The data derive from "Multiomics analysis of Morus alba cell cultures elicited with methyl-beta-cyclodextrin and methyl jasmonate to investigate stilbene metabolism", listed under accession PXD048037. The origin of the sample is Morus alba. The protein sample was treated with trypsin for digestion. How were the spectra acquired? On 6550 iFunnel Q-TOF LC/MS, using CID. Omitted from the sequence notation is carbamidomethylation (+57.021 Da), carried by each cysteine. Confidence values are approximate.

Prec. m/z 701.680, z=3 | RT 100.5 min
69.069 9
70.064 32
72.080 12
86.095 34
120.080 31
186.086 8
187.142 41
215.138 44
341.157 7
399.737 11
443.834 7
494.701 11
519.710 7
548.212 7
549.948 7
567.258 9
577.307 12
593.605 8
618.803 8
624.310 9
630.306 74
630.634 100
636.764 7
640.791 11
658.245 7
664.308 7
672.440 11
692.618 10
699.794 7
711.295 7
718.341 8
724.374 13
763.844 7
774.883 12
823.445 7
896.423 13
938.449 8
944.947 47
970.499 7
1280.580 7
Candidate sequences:
#1 ITPNELAEADGFVFGFPTR with a sodium ion in place of a proton (+21.982 Da) (unlocalised) (weak)
Observed mass: 2102.018 Da
Labelled peaks: immonium P at 70.06, immonium V at 72.08, immonium L/I at 86.10, immonium F at 120.08, a2 at 187.14, b2 at 215.14, y5 at 577.31, y13++ at 718.34, y6 at 724.37, y14++ at 774.88, y7 at 823.45, y16++ at 896.42, y17++ at 944.95, y8 at 970.50, b12 at 1280.58